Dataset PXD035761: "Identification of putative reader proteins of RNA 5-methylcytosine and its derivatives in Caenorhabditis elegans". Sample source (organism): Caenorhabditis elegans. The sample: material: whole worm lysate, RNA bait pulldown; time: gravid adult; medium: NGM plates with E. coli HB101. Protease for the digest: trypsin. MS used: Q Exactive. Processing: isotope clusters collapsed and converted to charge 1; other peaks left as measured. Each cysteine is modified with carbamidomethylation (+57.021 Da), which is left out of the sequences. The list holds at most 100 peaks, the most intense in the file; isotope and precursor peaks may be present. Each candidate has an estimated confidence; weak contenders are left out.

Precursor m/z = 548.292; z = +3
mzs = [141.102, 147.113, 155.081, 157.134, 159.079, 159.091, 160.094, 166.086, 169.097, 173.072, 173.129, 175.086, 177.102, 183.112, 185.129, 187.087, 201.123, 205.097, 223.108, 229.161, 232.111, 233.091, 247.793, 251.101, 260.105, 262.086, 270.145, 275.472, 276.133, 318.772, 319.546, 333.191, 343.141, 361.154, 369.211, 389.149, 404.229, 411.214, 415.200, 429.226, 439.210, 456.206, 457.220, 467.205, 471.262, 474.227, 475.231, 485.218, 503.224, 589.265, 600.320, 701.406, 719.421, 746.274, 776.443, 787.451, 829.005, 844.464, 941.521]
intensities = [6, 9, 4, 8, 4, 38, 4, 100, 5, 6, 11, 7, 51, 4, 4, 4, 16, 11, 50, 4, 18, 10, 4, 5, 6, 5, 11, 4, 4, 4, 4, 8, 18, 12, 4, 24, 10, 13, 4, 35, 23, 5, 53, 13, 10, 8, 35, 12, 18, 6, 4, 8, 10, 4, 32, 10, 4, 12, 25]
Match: VTCVELPGPRPLTGF (99%)
PTMs: only the fixed ones; Theoretical neutral mass: 1641.8549 Da; Intensity explained: 37%; Bonds covered: 8 of 14; From protein: DUF4362 domain-containing protein (y62h9a.4, Q9XWT4); Protein positions: 198-212; Residues whose order the peaks leave open: V1-T2, V4-E5, P9-T13
Annotated peaks:
* 166.09 = y1
* 173.13 = a2
* 183.11 = b2-H2O
* 201.12 = b2
* 205.10 = y2-H2O
* 223.11 = y2
* 343.14 = b3-H2O
* 361.15 = b3
* 369.21 = PLTG internal
* 389.15 = CVE internal
* 471.26 = y9 2+
* 589.27 = b5
* 787.45 = y7
* 844.46 = y8
* 941.52 = y9